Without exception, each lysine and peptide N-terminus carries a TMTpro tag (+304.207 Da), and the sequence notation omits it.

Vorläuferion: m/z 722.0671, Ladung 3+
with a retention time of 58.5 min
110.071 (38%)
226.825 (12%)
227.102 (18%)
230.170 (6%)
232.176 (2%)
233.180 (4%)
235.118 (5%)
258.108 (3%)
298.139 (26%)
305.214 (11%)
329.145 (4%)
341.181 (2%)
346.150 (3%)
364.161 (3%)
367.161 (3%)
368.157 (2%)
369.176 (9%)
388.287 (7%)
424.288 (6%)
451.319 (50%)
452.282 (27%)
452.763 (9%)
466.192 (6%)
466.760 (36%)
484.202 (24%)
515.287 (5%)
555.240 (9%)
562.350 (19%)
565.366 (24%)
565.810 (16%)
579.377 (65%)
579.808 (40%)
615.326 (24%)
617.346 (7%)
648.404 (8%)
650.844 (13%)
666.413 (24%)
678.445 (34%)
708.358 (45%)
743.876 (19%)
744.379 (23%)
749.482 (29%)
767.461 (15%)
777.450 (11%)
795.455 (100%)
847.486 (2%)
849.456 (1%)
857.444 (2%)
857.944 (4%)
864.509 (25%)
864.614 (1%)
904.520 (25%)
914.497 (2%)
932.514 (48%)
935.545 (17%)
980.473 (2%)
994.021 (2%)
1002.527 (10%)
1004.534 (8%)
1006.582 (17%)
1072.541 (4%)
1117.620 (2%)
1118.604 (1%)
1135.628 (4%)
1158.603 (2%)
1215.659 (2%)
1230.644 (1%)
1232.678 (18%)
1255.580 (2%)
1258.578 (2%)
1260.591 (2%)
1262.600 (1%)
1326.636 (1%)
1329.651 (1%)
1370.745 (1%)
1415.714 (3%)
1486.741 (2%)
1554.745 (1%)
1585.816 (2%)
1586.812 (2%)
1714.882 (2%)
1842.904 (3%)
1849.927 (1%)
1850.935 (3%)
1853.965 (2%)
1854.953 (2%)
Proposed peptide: FITEHPEAADAVQK
Reliability: 99%
Mods: only the fixed ones
Monoisotopic mass: 2163.1821 Da
Precursor error: -1.2 ppm
Matched intensity: 88%
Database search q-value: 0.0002
Source protein: ABC transporter, membrane spanning protein (appC, Q6ML29)
Protein positions: 102-115
Protein's organism: Bdellovibrio bacteriovorus
Residues the ladder does not order: none
Assignments:
y1+ 451.319
y2+ 579.377
y3+ 678.445
y4+ 749.482
y5+ 864.509
y6+ 935.545
y7+ 1006.582
y8+ 1135.628
y9+ 1232.678
b1+ 452.282
b2+ 565.366
b3+ 666.413
b4+ 795.455
b5+ 932.514
b5++ 466.760
b6++ 515.287
b7+ 1158.603
b7++ 579.808
b8++ 615.326
b9++ 650.844
b10+ 1415.714
b10++ 708.358
b11+ 1486.741
b11++ 743.876
b12+ 1585.816
b13++ 857.444
y2-NH3+ 562.350
y5-NH3+ 847.486
y8-H2O+ 1117.620
y8-NH3+ 1118.604
y9-NH3+ 1215.659
b3-H2O+ 648.404
b4-H2O+ 777.450
b5-H2O+ 914.497
a1+ 424.288
a4+ 767.461
a5+ 904.520
PE internal 227.102
HP internal 235.118
AAD internal 258.108
PEA internal 298.139
AADA internal 329.145
EHP-H2O internal 346.150
EHP internal 364.161
TEH internal 368.157
PEAA internal 369.176
PEAAD internal 484.202
PEAADA internal 555.240
imm(H) 110.071
cleaved tag 305.214
b11++ isotope 744.379
b13++ isotope 857.944
b12+ isotope 1586.812

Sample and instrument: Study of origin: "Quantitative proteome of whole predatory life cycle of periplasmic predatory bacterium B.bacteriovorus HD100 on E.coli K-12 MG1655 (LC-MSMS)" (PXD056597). Sample: Bdellovibrio bacteriovorus HD100. The sample: strain: HD100 and K-12 MG1655; material: cell pellet; genotype: wild type; medium: Ca/HEPES buffer. Cleaved with trypsin. Instrument | Orbitrap Fusion Lumos.